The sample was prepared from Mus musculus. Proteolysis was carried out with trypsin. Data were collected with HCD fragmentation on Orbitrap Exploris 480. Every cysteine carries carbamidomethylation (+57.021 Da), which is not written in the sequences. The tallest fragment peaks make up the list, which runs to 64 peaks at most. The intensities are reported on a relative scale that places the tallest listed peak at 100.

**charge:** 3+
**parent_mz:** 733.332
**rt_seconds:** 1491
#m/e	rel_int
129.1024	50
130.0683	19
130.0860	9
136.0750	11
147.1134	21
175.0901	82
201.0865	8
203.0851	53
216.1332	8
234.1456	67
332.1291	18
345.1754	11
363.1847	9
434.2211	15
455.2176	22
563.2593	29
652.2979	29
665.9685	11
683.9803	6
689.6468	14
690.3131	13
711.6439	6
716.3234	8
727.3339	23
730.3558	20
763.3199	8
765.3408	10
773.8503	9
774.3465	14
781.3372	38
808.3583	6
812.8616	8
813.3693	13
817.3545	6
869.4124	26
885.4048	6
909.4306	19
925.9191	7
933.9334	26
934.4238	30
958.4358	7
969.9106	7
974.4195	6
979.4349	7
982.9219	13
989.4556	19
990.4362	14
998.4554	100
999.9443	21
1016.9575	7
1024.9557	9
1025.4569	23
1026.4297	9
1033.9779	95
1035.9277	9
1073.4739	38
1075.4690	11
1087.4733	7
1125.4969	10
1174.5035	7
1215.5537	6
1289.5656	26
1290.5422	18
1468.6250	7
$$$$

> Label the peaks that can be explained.
y1 +K = 147.1134, y2 +S = 234.1456, y3 +E = 363.1847, y4 +A = 434.2211, y6 +SM = 652.2979, y7 +E = 781.3372, y8 +K = 909.4306, y8++ = 455.2176, y10 +TD = 1125.4969, y10++ = 563.2593, y13 +PMD = 1468.6250, y14++ +R = 812.8616, y15++ +L = 869.4124, y16++ +E = 933.9334, y17++ +E = 998.4554, y17+++ = 665.9685, y18++ +A = 1033.9779, y18+++ = 689.6468, b2 +MA = 203.0851, b3 +E = 332.1291, b6 +ELR = 730.3558, b8 +PM = 958.4358, b9 +D = 1073.4739, b10 +T = 1174.5035, b11 +D = 1289.5656, b13++ +KE = 773.8503, b14++ +S = 817.3545, b17++ +MAE = 982.9219, b18++ +S = 1026.4297, y1-H2O = 129.1024, y1-NH3 = 130.0860, y2-H2O = 216.1332, y3-H2O = 345.1754, y7-H2O = 763.3199, y17-H2O++ = 989.4556, y18-H2O++ = 1024.9557, y18-NH3++ = 1025.4569, b13-NH3++ = 765.3408, b14-H2O++ = 808.3583, b17-NH3++ = 974.4195, a2 = 175.0901, precursor-H2O+++ = 727.3339, internal AE = 201.0865, b13++ isotope = 774.3465, y14++ isotope = 813.3693

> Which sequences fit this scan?
MAEELRPMDTDKESMAESK (firm, 99%)